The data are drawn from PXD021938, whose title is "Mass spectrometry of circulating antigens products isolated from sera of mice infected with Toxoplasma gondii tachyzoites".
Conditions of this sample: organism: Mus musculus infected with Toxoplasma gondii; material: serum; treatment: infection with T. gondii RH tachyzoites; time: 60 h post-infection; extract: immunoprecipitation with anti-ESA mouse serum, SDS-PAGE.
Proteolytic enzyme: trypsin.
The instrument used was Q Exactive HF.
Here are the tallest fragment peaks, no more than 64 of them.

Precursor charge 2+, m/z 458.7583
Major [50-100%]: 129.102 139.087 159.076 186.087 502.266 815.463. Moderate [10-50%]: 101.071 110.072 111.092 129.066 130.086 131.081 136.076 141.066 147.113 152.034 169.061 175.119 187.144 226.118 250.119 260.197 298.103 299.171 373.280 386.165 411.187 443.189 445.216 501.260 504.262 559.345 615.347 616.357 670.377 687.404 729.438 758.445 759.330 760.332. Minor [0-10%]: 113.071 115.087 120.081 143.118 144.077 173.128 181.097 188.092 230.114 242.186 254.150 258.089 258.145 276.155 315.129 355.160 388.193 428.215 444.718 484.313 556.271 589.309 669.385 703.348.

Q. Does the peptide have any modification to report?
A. Yes, the peptide carries carbamidomethylation on E5.

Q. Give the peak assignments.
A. 147.113: y(1), 260.197: y(2), 373.280: y(3), 559.345: y(4), 687.404: y(5), 758.445: y(6), 815.463: y(7), 159.076: b(2), 230.114: b(3), 129.102: y(1)-H2O, 130.086: y(1)-NH3, 242.186: y(2)-H2O, 670.377: y(5)-NH3, 141.066: b(2)-H2O, 131.081: a(2), 386.165: int(AQE(cam)), 428.215: int(QE(cam)L), 443.189: int(GAQE(cam)), 101.071: imm Q

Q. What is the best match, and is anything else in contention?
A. TGAQE(cam)LLK
Confidence: 90%

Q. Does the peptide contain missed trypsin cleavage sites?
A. None present.

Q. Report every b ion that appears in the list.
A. b2 and b3.